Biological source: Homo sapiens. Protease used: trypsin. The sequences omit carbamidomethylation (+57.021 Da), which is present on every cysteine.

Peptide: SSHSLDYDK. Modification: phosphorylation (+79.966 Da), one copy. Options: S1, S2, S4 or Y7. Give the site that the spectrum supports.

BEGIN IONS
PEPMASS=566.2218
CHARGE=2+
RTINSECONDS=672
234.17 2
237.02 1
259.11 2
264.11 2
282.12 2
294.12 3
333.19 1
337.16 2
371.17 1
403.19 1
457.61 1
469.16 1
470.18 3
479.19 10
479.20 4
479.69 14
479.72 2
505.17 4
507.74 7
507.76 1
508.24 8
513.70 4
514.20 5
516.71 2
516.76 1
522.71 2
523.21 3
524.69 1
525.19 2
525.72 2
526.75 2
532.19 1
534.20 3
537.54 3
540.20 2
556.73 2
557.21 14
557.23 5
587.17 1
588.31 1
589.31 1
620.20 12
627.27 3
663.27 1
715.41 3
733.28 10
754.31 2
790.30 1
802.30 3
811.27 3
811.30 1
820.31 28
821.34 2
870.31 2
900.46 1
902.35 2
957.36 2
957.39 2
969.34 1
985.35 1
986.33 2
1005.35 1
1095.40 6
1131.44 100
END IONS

It is Y7, and not S4, that fits y3 at 505.17, y4 at 620.20 and y5 at 733.28. Ion(s) y4 at 620.20, y5 at 733.28 and y6 at 820.31: match for Y7, no match for S2. The assignment to Y7 agrees with y4 at 620.20, y5 at 733.28 and y6 at 820.31, while the assignment to S1 does not. The residue carrying it is Y7: SSHSLDY[Phospho]DK.

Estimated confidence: 99%
Labelled peaks:
b3-18 294.12
y7-18(2+) 470.18
y7(2+) 479.19
y3 505.17
y8-18(2+) 513.70
y8-17(2+) 514.20
y8(2+) 522.71
precursor-18(2+) 557.21
internal-LDY[Phospho]D 587.17
y4 620.20
b6 627.27
y5 733.28
y6-18 802.30
y6 820.31
b7 870.31
y7 957.36
b8 985.35
precursor 1131.44